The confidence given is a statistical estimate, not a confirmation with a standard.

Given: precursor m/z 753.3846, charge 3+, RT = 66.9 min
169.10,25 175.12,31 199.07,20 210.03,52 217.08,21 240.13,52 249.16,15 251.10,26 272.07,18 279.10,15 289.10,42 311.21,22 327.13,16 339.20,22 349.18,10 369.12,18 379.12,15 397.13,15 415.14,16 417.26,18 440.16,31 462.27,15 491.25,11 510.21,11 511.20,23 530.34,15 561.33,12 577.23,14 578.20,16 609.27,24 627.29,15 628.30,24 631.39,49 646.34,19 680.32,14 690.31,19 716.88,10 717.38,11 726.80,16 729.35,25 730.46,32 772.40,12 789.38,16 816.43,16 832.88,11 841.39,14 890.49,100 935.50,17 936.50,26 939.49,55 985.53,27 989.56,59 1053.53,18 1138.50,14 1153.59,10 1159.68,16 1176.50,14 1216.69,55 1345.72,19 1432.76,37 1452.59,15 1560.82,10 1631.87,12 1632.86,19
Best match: QC(+57.02)PAAVAQSEGGLVC(+57.02)VTINKR, probability 99%
Modified residues: carbamidomethylation on C2 and carbamidomethylation on C15
Elemental formula: C93H160N30O31S2
Calculated mass: 2257.1307 Da
Mass error: +0.6 ppm
Backbone bonds with an ion: 14 of 20
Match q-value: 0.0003
Peak assignments:
m/z 169.10: internal PA
m/z 175.12: y1
m/z 199.07: internal SE-H2O
m/z 217.08: internal SE
m/z 240.13: internal PAA
m/z 272.07: b2-NH3
m/z 289.10: b2
m/z 339.20: internal PAAV
m/z 369.12: b3-NH3
m/z 417.26: y3
m/z 440.16: b4-NH3
m/z 510.21: b5-H2O
m/z 511.20: b5-NH3
m/z 530.34: y4
m/z 609.27: b6-H2O
m/z 627.29: b6
m/z 631.39: y5
m/z 680.32: b7-H2O
m/z 716.88: y13 2+
m/z 717.38: y13 2+ isotope
m/z 730.46: y6
m/z 772.40: y14-NH3 2+
m/z 816.43: y15 2+
m/z 890.49: y7
m/z 985.53: y19 2+
m/z 989.56: y8
m/z 1138.50: b12-H2O
m/z 1159.68: y10
m/z 1216.69: y11
m/z 1345.72: y12
m/z 1432.76: y13
m/z 1560.82: y14
m/z 1631.87: y15
m/z 1632.86: y15 isotope

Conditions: This sample is of Salmo salar origin. Recorded for this sample: material: blood plasma. The peptides result from digestion with trypsin. The peptides were measured on Q Exactive.